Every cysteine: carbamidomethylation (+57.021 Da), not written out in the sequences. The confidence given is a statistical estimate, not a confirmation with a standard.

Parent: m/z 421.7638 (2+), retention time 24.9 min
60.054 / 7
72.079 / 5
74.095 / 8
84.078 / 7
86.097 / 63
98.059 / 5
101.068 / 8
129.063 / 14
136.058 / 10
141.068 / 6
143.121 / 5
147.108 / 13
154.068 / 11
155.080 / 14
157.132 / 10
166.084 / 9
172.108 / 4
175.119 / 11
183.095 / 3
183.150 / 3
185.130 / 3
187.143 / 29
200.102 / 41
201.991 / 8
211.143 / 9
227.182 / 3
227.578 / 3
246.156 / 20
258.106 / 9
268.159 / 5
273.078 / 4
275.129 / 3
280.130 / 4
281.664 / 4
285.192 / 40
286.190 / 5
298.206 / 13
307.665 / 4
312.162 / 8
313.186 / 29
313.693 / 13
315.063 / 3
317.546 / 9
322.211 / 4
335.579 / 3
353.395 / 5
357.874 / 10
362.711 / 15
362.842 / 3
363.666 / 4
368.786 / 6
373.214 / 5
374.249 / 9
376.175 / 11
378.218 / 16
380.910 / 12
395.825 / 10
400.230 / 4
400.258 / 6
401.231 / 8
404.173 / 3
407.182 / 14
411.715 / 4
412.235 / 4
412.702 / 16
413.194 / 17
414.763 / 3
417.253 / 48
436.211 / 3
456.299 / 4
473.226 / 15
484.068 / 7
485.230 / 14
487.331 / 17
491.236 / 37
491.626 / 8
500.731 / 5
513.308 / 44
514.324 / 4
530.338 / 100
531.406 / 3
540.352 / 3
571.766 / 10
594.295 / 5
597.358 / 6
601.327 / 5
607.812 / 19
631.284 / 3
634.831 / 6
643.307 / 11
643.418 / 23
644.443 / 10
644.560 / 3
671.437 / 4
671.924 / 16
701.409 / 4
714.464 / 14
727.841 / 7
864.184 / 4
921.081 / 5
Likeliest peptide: GAAIIK[Carbamyl]AR, probability 90%
Modified residues: carbamylation on K6
Precursor error: -0.4 ppm
Matched intensity: 39%
Backbone bonds with an ion: 6 of 7
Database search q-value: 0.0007
Order not fixed by the main ion series: G1-A2
Identified fragments: 175.119 y1, 246.156 y2, 417.253 y3, 530.338 y4, 643.418 y5, 322.211 y5 2+, 714.464 y6, 200.102 b3, 313.186 b4, 400.230 y3-NH3, 513.308 y4-NH3, 172.108 a3, 285.192 a4, 86.097 imm. L/I

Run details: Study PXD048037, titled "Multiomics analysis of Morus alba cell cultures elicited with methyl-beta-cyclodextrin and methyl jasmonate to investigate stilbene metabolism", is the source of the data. The biological material was derived from Morus alba. Conditions of this sample: material: suspension culture cells; extract: total protein, phenol extraction, tryptic digest. Cleaved with trypsin. The peptide ions were fragmented by CID; the mass spectrometer was 6550 iFunnel Q-TOF LC/MS.